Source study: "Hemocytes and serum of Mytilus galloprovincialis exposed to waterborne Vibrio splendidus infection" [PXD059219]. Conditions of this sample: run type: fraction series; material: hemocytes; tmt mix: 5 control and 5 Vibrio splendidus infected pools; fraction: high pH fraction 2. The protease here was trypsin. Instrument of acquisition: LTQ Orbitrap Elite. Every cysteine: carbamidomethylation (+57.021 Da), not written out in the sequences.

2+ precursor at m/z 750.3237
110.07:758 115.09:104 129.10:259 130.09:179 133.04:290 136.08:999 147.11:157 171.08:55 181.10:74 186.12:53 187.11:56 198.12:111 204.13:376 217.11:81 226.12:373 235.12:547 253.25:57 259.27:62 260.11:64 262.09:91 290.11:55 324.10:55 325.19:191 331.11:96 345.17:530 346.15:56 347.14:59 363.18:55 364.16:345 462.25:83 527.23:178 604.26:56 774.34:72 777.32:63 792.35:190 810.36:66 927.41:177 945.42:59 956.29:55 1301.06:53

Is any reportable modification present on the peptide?
The answer is no.

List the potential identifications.
HPQVCTSYYCGK [0.99]

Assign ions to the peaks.
m/z 110.07: imm H
m/z 129.10: y1-H2O
m/z 130.09: y1-NH3
m/z 133.04: imm C(cam)
m/z 136.08: imm Y
m/z 147.11: y1
m/z 186.12: y2-H2O
m/z 187.11: y2-NH3
m/z 198.12: internal-PQ-CO
m/z 204.13: y2
m/z 217.11: b2-H2O
m/z 226.12: internal-PQ
m/z 235.12: b2
m/z 260.11: internal-VC
m/z 262.09: internal-CT
m/z 324.10: internal-YC
m/z 325.19: internal-PQV
m/z 345.17: b3-H2O
m/z 346.15: b3-NH3
m/z 347.14: y3-NH3
m/z 363.18: b3
m/z 364.16: y3
m/z 462.25: b4
m/z 527.23: y4
m/z 604.26: b5-H2O
m/z 777.32: y6
m/z 792.35: b7-H2O
m/z 810.36: b7

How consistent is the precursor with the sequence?
Taking 750.3239 as the calculated m/z, the error equals -0.3 ppm.